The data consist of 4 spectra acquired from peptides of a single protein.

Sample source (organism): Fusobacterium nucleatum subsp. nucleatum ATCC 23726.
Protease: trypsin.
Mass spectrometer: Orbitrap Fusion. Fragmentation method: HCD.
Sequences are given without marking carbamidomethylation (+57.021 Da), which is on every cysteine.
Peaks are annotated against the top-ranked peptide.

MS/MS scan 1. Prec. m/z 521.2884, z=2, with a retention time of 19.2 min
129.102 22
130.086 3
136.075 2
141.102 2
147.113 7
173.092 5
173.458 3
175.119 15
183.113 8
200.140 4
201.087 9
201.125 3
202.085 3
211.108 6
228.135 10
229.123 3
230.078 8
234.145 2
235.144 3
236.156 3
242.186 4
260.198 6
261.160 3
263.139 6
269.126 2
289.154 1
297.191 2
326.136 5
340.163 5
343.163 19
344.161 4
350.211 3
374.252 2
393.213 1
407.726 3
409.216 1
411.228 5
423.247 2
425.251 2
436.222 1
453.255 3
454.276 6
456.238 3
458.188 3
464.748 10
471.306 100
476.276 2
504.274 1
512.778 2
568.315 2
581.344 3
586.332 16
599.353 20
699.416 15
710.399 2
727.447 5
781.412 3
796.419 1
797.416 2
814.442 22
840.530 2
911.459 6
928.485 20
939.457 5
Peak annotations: 471.31 is y4; 814.44 is y7; 928.49 is y8; 343.16 is b3; 586.33 is y5; 699.42 is y6; 175.12 is y1; 228.14 is b2; 464.75 is y8++; 230.08 is internal ND; 211.11 is b2-NH3; 454.28 is y4-NH3; 911.46 is y8-NH3; 326.14 is b3-NH3; 200.14 is a2; 236.16 is y4++; 407.73 is y7++; 350.21 is y6++; 458.19 is internal NDLD; 202.09 is internal ND-CO; 297.19 is internal PAK; 797.42 is y7-NH3; 512.78 is p-NH3++; 568.32 is y5-H2O; 374.25 is y3
Match: INDLDPAKR, 99%

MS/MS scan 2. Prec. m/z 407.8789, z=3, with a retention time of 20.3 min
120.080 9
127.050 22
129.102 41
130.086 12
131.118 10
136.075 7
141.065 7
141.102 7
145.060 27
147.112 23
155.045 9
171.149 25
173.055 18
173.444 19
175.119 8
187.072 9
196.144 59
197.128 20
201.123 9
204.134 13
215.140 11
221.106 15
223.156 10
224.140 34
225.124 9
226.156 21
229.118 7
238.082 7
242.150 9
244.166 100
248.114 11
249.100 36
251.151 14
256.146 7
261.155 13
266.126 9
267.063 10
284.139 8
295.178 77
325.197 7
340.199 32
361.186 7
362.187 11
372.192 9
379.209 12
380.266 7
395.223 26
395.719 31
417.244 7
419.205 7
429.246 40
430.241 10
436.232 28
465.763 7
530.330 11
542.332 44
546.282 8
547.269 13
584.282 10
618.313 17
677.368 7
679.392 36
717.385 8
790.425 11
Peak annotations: 244.17 is y2; 542.33 is y5; 129.10 is y1-H2O; 429.25 is y4; 679.39 is y6; 340.20 is y6++; 395.72 is y7-NH3++; 436.23 is internal QHLG; 145.06 is a2; 147.11 is y1; 226.16 is y2-H2O; 173.06 is b2; 379.21 is internal IQH; 130.09 is y1-NH3; 790.43 is y7-NH3; 155.05 is b2-H2O
Match: DGEIQHLGQPK, 99%

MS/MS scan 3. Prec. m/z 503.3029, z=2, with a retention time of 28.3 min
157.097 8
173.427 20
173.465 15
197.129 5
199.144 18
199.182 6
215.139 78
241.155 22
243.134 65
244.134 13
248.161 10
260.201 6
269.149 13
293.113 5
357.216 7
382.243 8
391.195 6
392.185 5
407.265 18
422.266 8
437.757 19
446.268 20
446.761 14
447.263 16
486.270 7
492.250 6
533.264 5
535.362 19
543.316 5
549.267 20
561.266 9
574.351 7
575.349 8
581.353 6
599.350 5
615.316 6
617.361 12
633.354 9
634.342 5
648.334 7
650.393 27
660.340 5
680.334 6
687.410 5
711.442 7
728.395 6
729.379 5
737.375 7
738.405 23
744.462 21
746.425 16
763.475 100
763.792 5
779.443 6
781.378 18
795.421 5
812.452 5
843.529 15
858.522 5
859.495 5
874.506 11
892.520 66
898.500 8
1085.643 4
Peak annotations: 763.48 is y6; 215.14 is a2; 892.52 is y7; 243.13 is b2; 650.39 is y5; 437.76 is y7-H2O++; 535.36 is y4; 407.27 is y3; 446.76 is y7++; 874.51 is y7-H2O; 633.35 is y5-NH3; 382.24 is y6++; 357.22 is internal IDK; 260.20 is y2; 728.40 is b6-H2O; 729.38 is b6-NH3; 599.35 is b5; 859.50 is b7
Match: IEIDKFLK, 99%

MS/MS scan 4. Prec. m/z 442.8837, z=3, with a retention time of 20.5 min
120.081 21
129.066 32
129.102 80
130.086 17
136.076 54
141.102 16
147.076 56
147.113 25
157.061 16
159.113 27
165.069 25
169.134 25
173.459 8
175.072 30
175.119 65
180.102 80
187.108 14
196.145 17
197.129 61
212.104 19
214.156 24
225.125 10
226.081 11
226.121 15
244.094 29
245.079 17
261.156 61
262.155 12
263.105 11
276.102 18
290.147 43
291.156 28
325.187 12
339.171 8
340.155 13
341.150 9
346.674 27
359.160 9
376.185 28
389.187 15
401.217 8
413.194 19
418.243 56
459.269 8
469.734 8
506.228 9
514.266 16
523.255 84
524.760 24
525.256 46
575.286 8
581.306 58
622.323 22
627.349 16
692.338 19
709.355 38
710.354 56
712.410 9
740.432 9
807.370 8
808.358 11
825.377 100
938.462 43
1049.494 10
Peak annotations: 825.38 is y6; 175.12 is y1; 197.13 is b2-CH4SO; 581.31 is y4; 710.35 is y5; 418.24 is y3; 136.08 is imm Y; 525.26 is y8-NH3++; 290.15 is y2; 938.46 is y7; 291.16 is y4++; 346.67 is y5-H2O++; 524.76 is y8-H2O++; 413.19 is y6++; 692.34 is y5-H2O; 389.19 is b3; 325.19 is b3-CH4SO; 808.36 is y6-NH3; 1049.49 is y8-NH3; 469.73 is y7++; 401.22 is y3-NH3; 807.37 is y6-H2O
Match: LM[Oxidation]QIDEYKDR, 99%

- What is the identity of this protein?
  Fe(3+) ions import ATP-binding protein FbpC (fbpC, Q8RGC8).

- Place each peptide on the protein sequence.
  INDLDPAKR (68-76), IEIDKFLK (113-120), LMQIDEYKDR (121-130), DGEIQHLGQPK (210-220).

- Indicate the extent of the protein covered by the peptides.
  Out of 371 residues, 38; that is 10%.